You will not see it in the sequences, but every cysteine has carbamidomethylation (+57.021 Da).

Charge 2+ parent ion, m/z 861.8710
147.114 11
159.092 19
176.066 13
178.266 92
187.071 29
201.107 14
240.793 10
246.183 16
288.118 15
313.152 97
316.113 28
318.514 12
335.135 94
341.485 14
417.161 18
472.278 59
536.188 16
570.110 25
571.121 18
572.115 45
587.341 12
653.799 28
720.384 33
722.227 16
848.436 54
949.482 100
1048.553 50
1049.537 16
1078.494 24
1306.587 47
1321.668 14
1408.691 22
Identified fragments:
- y1 +K, 147.114
- y2 +V, 246.183
- y4 +PE, 472.278
- y9, 1078.494
- y11 +PM, 1306.587
- y11^2+, 653.799
- b2 +[Acetyl]-SG, 187.071
- b3 +E, 316.113
- b4 +T, 417.161
- a3, 288.118
- internal PMCSMD, 722.227
Assignment: [Acetyl]-SGETPMCSMDLPEVK
Confidence: firm
Modifications: acetylation on the N-terminus | Molecular formula: C70H115N17O27S3 | Calculated monoisotopic mass: 1721.7310 Da | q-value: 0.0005

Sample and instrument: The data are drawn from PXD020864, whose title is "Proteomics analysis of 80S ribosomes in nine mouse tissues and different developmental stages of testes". Origin (species): Mus musculus. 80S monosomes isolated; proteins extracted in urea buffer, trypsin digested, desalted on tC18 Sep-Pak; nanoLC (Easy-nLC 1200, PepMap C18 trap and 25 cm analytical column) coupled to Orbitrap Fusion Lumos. Sample details: material: testis; time: adult; extract: 80S ribosome (monosome) proteins. The protease here was trypsin. Peptides were fragmented with HCD and the spectra were recorded on Orbitrap Fusion Lumos.